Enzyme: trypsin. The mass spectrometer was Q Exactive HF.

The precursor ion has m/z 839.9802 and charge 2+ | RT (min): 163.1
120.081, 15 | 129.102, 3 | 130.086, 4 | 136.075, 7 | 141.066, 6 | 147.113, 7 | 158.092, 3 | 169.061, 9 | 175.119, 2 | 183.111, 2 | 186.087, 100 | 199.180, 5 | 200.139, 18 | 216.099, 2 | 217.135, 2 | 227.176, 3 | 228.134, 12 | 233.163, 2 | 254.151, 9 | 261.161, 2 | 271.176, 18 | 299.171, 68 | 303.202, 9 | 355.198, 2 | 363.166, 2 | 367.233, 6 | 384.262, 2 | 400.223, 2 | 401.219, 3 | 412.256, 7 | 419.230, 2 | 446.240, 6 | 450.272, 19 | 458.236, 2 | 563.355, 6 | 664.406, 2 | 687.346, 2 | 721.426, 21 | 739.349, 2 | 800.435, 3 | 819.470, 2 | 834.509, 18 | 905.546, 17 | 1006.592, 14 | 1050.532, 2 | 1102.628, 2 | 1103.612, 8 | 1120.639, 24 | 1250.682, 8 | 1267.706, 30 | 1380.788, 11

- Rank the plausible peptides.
  ANIIFNTALGTIFGVK - 0.99

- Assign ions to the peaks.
  - 120.081: imm. F
- 129.102: y1-H2O
- 130.086: y1-NH3
- 147.113: y1
- 158.092: a2
- 169.061: b2-NH3
- 186.087: b2
- 199.180: II-CO internal
- 200.139: NI-CO internal
- 216.099: NT internal
- 227.176: II internal
- 228.134: NI internal
- 233.163: IF-CO internal
- 261.161: IF internal
- 271.176: a3
- 299.171: b3
- 303.202: y3
- 363.166: FNT internal
- 384.262: a4
- 412.256: b4
- 419.230: GTIF internal
- 450.272: y4
- 563.355: y5
- 664.406: y6
- 721.426: y7
- 834.509: y8
- 905.546: y9
- 1006.592: y10
- 1102.628: y11-H2O
- 1103.612: y11-NH3
- 1120.639: y11
- 1250.682: y12-NH3
- 1267.706: y12
- 1380.788: y13

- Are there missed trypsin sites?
  Zero.

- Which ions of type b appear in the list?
  b2, b3 and b4.

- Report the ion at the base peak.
  The annotation at m/z 186.087 is b2, which stands for the first 2 residues (AN), charge 1+.